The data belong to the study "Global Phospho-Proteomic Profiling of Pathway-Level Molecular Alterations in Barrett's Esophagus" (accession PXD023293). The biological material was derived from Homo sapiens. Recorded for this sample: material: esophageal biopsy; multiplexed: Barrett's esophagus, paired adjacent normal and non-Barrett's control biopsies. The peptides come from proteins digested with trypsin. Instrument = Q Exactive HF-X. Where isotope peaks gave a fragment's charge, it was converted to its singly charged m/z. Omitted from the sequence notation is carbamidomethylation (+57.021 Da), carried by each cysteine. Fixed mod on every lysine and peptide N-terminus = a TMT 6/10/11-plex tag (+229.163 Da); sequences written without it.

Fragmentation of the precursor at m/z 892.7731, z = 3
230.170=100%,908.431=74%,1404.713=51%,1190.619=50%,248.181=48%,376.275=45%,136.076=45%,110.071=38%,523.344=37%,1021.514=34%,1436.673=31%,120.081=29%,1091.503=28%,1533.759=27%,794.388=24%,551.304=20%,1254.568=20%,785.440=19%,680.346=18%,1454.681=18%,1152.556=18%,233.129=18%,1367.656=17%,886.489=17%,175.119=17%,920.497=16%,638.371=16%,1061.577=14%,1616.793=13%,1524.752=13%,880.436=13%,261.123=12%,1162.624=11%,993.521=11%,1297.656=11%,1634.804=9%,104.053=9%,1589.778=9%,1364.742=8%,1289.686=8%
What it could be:
* SAYENNLMPYTNYTFDFK, probability 99%
Modifications: only the fixed ones | Molecular formula: C118[13C]8H180N24[15N]2O36S | Theoretical neutral mass: 2675.2983 Da | Precursor error: -0.3 ppm | Matched intensity: 56% | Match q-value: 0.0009 | Protein: CCR4-NOT transcription complex subunit 6-like (CNOT6L, Q96LI5) | Protein positions: 468-485 | Protein's organism: Homo sapiens | Observed mass: 2675.297 Da
Peak identities: {"Imm-M": 104.053, "Imm-F": 120.081, "Imm-Y": 136.076, "cleaved tag": 230.170, "int PY-CO": 233.129, "int PY": 261.123, "y1": 376.275, "y2": 523.344, "b3": 551.304, "y3": 638.371, "b4": 680.346, "y4": 785.440, "b5": 794.388, "a6": 880.436, "y5": 886.489, "b6": 908.431, "a7": 993.521, "b7": 1021.514, "b8": 1152.556, "y10": 1524.752}